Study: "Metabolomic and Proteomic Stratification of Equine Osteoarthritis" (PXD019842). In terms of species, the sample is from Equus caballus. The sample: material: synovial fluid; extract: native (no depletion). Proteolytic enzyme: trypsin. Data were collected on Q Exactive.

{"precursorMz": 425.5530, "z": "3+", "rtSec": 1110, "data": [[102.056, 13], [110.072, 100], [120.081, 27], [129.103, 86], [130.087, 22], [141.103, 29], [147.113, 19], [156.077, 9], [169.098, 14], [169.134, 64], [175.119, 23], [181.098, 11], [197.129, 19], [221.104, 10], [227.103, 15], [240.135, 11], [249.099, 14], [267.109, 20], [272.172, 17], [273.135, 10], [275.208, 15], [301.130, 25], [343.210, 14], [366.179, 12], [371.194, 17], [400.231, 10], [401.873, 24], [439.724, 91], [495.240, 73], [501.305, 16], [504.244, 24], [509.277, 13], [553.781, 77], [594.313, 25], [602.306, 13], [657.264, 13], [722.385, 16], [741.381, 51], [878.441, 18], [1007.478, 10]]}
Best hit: APVEHFH(cam)QPR
How sure: probable
Molecular formula: C57H83N19O15
Calculated monoisotopic mass: 1273.6316 Da
Share of listed intensity explained: 72%
Backbone bonds with an ion: 9 of 9
Protein: Alpha-2-macroglobulin (A2M, F6RI47)
Organism: Equus caballus
Order not fixed by the main ion series: none
Peak identities: y1 +R at 175.119, y2 +P at 272.172, y3 +Q at 400.231, y4 +H(cam) at 594.313, y5 +F at 741.381, y5++ at 371.194, y6 +H at 878.441, y6++ at 439.724, y7 +E at 1007.478, y7++ at 504.244, y8++ +V at 553.781, y9++ +P at 602.306, y9+++ at 401.873, b2 +AP at 169.098, y7-H2O++ at 495.240, a2 at 141.103, int(PV-CO) at 169.134, int(PV) at 197.129, int(EH-H2O) at 249.099, int(EH) at 267.109, int(VEH) at 366.179, E immonium at 102.056, H immonium at 110.072, F immonium at 120.081